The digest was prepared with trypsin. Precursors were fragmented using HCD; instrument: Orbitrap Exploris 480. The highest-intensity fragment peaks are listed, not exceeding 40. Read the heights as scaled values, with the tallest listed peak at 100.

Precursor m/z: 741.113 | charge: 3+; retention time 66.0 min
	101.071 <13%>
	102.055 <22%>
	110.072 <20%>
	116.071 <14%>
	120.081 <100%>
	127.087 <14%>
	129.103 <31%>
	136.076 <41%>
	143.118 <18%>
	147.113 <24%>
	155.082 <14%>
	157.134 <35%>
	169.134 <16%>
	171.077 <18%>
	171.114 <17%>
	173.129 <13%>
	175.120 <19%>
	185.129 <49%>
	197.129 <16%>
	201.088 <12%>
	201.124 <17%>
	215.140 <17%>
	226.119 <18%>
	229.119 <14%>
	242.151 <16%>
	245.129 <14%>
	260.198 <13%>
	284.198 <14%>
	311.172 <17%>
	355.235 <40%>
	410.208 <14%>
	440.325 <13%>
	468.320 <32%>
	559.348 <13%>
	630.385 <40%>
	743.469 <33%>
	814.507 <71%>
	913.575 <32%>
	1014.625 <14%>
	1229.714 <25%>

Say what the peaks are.
- y1 +K, 147.11
- y2 +L, 260.20
- y5 +AEV, 559.35
- y6 +A, 630.39
- y7 +I, 743.47
- y8 +A, 814.51
- y9 +V, 913.58
- y10 +T, 1014.63
- y12 +NT, 1229.71
- b2 +AL, 185.13
- b4 +IG, 355.24
- b5 +I, 468.32
- y1-H2O, 129.10
- a2, 157.13
- a5, 440.33
- internal IG-CO, 143.12
- internal PV-CO, 169.13
- internal IG, 171.11
- internal TV-CO, 173.13
- internal PV, 197.13
- internal AE, 201.09
- internal TV, 201.12
- internal IT, 215.14
- internal EV, 229.12
- internal LIG, 284.20
- internal NPV, 311.17
- immonium E, 102.06

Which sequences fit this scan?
{"ALIGIITNPVNTTVAIAAEVLK": "99%"}

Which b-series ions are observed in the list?
b2, b4 and b5.

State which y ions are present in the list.
y1, y2, y5, y6, y7, y8, y9, y10 and y12.